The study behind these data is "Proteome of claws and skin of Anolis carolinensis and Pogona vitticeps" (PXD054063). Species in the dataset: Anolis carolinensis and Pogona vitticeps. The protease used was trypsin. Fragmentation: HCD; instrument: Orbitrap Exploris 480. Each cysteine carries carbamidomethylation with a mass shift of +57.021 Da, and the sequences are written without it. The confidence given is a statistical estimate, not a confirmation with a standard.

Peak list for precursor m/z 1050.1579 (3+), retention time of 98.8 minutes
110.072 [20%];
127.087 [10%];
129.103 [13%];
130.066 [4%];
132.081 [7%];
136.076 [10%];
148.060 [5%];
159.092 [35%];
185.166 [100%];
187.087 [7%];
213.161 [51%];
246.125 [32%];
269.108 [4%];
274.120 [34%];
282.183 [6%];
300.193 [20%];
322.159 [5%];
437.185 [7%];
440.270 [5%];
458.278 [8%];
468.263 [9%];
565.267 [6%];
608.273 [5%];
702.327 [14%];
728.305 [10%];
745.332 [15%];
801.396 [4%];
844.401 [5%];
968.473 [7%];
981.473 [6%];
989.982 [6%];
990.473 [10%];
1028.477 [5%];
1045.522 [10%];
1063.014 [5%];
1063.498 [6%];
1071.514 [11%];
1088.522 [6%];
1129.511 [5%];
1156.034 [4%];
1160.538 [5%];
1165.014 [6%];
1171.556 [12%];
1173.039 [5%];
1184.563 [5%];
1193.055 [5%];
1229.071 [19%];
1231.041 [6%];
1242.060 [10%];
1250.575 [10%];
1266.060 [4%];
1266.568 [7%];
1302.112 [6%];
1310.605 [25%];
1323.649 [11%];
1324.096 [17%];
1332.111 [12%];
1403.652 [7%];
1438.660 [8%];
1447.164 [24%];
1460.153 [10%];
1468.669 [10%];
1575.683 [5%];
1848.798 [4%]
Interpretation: not identified